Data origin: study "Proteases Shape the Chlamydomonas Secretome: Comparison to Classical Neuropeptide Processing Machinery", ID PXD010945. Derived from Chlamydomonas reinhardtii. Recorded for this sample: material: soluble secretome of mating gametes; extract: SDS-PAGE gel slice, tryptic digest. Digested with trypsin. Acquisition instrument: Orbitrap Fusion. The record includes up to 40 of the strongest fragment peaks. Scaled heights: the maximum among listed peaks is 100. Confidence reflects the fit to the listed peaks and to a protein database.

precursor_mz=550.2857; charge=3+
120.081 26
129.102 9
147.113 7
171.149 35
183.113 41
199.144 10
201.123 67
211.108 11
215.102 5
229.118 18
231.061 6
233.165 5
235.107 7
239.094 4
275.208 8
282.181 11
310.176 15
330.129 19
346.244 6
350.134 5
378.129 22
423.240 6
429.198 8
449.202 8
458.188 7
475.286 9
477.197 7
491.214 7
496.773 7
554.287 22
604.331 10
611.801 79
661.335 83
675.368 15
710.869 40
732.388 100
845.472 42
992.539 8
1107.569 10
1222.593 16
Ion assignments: 732.39 (y7), 661.34 (y12 2+), 611.80 (y11 2+), 201.12 (a2), 845.47 (y8), 710.87 (y13 2+), 171.15 (internal-VV-CO), 120.08 (F immonium), 378.13 (internal-DDF), 554.29 (y10 2+), 330.13 (internal-VDD), 229.12 (b2), 1222.59 (y11), 310.18 (b3-H2O), 675.37 (y6), 211.11 (b2-H2O), 1107.57 (y10), 604.33 (y5), 199.14 (internal-VV), 129.10 (y1-H2O), 475.29 (y4), 275.21 (y2), 429.20 (internal-VVDD), 992.54 (y9), 491.21 (internal-DDFL), 496.77 (y9 2+), 477.20 (internal-VDDF), 147.11 (y1), 423.24 (y8 2+), 346.24 (y3), 231.06 (internal-DD), 215.10 (internal-VD)
Putative peptide: EVVVDDFLGAEEAKK
Match probability: 99%
Not ruled out: n/a
Chemical formula: C73H117N17O26 | Calculated monoisotopic mass: 1647.8356 Da | Explained intensity: 89% | Bond coverage: 13 of 14 | Taxon: Chlamydomonas reinhardtii | Observed mass: 1647.835 Da